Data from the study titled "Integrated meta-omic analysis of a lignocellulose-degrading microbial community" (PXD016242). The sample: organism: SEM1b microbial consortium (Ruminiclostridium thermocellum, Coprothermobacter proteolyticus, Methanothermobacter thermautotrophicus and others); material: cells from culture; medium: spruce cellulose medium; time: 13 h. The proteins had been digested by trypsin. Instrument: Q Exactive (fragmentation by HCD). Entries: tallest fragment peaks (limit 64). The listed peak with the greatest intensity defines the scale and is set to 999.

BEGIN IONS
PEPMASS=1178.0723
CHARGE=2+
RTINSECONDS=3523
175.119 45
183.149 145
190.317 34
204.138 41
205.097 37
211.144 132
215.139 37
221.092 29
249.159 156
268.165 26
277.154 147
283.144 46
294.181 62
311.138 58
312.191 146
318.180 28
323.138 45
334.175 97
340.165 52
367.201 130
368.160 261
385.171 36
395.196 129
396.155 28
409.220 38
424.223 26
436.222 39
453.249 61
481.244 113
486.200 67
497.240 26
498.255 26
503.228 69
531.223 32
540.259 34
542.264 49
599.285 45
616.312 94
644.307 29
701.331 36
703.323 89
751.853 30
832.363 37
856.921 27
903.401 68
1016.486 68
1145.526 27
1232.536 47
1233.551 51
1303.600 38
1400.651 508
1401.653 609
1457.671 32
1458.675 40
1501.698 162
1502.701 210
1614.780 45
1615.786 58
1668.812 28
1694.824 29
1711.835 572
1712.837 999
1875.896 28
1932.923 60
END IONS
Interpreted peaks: y1 +R 175.12, y3 +AY 409.22, y4 +M 540.26, y5 +Y 703.32, y6 +E 832.36, y7 +A 903.40, y8 +I 1016.49, y9 +E 1145.53, y11 +AS 1303.60, y12 +P 1400.65, y13 +T 1501.70, y14 +I 1614.78, y15 +P 1711.84, b2 +LY 277.15, b3 +F 424.22, b4 +G 481.24, b5 +Y 644.31, a2 249.16, a4 453.25, a5 616.31, PIT-H2O internal 294.18, PIT internal 312.19, YFG internal 368.16, PASE internal 385.17, PASEI internal 498.26, YFGY internal 531.22, y12+i 1401.65, y13+i 1502.70, y14+i 1615.79, y15+i 1712.84
Best hit: LYFGYPITPASEIAEYMAYR, probability 99%
Theoretical neutral mass: 2354.1293 Da
Precursor mass error: +0.3 ppm
Share of listed intensity explained: 73%
Bonds covered: 16 of 19
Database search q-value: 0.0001
Protein match: Ketoisovalerate oxidoreductase subunit VorB (VOR) (2-oxoisovalerate oxidoreductase beta chain) (2-oxoisovalerate ferredoxinreductase subunit beta) (COPRO5265_0785, B5Y8N5)
Position in protein: 24-43
Species: Coprothermobacter proteolyticus
Precursor neutral mass: 2354.130 Da
Residues the ladder does not order: L1-Y2, A10-S11, A18-Y19